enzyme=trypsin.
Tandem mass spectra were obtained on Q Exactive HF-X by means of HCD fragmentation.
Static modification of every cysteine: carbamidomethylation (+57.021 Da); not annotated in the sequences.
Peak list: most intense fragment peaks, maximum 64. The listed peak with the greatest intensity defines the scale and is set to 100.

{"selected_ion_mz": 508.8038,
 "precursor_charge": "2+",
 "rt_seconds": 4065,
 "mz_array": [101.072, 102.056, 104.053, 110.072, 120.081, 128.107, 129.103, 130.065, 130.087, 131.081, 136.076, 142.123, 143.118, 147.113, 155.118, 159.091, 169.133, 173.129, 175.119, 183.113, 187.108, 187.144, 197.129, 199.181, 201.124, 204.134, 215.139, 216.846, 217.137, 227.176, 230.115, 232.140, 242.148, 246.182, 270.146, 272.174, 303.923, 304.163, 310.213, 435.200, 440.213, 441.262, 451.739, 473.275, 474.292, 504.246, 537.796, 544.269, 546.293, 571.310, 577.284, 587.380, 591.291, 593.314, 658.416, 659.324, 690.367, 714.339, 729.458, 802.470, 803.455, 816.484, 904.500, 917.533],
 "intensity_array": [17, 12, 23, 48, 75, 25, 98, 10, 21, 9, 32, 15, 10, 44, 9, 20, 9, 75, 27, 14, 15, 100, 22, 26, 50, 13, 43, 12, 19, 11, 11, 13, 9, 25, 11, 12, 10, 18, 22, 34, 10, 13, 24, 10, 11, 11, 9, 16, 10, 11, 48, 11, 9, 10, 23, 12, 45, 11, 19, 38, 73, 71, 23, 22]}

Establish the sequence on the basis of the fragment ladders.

The neutral mass is 1015.593 Da for the 2+ precursor at m/z 508.8038.

y series read C-terminus first; origin at water plus a proton (19.018):
y1 147.113: +128.095 = K
y2 246.182: +99.069 = V
y4 474.292: +228.110 = perhaps D + L/I, or E + V, or M + P (order unknown)
y5 587.380: +113.088 = L/I
y6 658.416: +71.036 = A
y7 729.458: +71.042 = A
y8 816.484: +87.026 = S
y9 917.533: +101.049 = T
Taking the last y ion from MH+ leaves 99.07 = V

Partial sequence: VTSAAL<gap 228.110>VK. Mass does not tell L from I, so L stands for either.

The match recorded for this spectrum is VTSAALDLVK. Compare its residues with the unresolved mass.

228.110: DL, 228.111 by calculation
The peptide's calculated mass is 1015.591 Da.

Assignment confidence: 99%
Interpreted peaks: 129.10 -> y1-H2O, 130.09 -> y1-NH3, 147.11 -> y1, 173.13 -> a2, 183.11 -> b2-H2O, 201.12 -> b2, 230.12 -> int(SAA), 246.18 -> y2, 270.15 -> b3-H2O, 474.29 -> y4, 587.38 -> y5, 658.42 -> y6, 729.46 -> y7, 816.48 -> y8, 917.53 -> y9